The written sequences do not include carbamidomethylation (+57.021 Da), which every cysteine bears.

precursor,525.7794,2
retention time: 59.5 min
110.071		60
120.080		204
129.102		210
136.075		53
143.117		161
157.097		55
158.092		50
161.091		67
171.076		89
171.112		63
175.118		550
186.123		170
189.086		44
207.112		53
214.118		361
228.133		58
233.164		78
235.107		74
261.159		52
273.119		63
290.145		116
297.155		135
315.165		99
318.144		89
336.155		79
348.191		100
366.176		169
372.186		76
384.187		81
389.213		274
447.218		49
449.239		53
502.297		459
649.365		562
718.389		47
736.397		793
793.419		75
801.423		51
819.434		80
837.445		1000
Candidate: (+43.01)-GITSFLVDR 0.99
Modified residues: carbamylation on the N-terminus | Monoisotopic mass: 1049.5506 Da | Intensity explained: 85% | Bonds covered: 7 of 8 | Protein: Short/branched chain specific acyl-CoA dehydrogenase, mitochondrial (ACADSB, P45954) | Protein positions: 231-239 | Taxon: Homo sapiens | Measured neutral mass: 1049.544 Da | Residues the ladder does not order: G1-I2
Peaks accounted for: 175.118 -> y1; 290.145 -> y2; 389.213 -> y3; 502.297 -> y4; 649.365 -> y5; 736.397 -> y6; 837.445 -> y7; 214.118 -> b2; 315.165 -> b3; 158.092 -> y1-NH3; 273.119 -> y2-NH3; 372.186 -> y3-NH3; 718.389 -> y6-H2O; 819.434 -> y7-H2O; 297.155 -> b3-H2O; 384.187 -> b4-H2O; 186.123 -> a2; 161.091 -> internal TS-CO; 171.076 -> internal TS-H2O; 189.086 -> internal TS; 207.112 -> internal SF-CO; 233.164 -> internal FL-CO; 235.107 -> internal SF; 261.159 -> internal FL; 318.144 -> internal TSF-H2O; 336.155 -> internal TSF; 348.191 -> internal SFL; 449.239 -> internal ITSF; 120.080 -> imm. F

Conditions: The sample was sourced from Homo sapiens. Sample details: clinical group: histologically normal; time: adult; material: liver; extract: basic reversed-phase peptide fractionation; method: basic reversed-phase fractionation, LTQ Orbitrap Velos; fraction: 16. Protease used: trypsin. Precursor fragmentation: HCD.